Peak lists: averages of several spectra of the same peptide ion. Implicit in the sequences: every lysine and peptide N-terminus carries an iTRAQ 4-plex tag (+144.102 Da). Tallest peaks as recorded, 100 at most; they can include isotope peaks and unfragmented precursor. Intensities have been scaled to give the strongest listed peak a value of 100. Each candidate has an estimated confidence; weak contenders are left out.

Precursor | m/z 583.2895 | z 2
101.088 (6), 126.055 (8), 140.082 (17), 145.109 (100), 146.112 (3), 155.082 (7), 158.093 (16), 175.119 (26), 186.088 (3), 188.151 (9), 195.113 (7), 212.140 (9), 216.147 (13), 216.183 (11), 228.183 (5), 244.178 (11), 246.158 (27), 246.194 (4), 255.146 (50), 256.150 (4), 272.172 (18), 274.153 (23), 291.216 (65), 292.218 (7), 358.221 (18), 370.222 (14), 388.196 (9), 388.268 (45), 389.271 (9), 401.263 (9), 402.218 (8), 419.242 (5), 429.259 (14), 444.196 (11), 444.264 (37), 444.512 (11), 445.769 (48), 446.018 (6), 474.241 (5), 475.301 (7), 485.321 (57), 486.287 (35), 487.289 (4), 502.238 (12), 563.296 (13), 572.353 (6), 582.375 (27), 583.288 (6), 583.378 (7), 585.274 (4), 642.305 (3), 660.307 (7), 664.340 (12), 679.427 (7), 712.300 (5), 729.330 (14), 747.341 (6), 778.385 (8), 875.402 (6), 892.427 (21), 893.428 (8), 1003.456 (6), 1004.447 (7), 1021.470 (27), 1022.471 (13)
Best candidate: ENNTGSFPR
Confidence in the match: almost certain
Lower-ranked matches: nothing close
Theoretical neutral mass: 1164.5645 Da
Intensity explained: 40%
Bond coverage: 8 of 8
Protein: Presequence protease 1, chloroplastic/mitochondrial (PREP1, Q9LJL3)
Position in protein: 495-503
Residues the ladder does not order: none
Annotation: y1 +R 175.119 | y2 +P 272.172 | y3 +F 419.242 | y5 +GS 563.296 | y6 +T 664.340 | y7 +N 778.385 | y8 +N 892.427 | b1 +E 274.153 | b2 +N 388.196 | b3 +N 502.238 | b5 +TG 660.307 | b6 +S 747.341 | y1-NH3 158.093 | y2-NH3 255.146 | y3-NH3 402.218 | y8-NH3 875.402 | b4-H2O 585.274 | b6-H2O 729.330 | a1 246.158 | a3 474.241 | prec^2+ 583.288 | intact tag 145.109 | intact tag 13C 146.112 | y2-NH3 13C 256.150 | y8 13C 893.428

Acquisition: The sample was prepared from Arabidopsis thaliana. For these spectra the fragmentation method was HCD.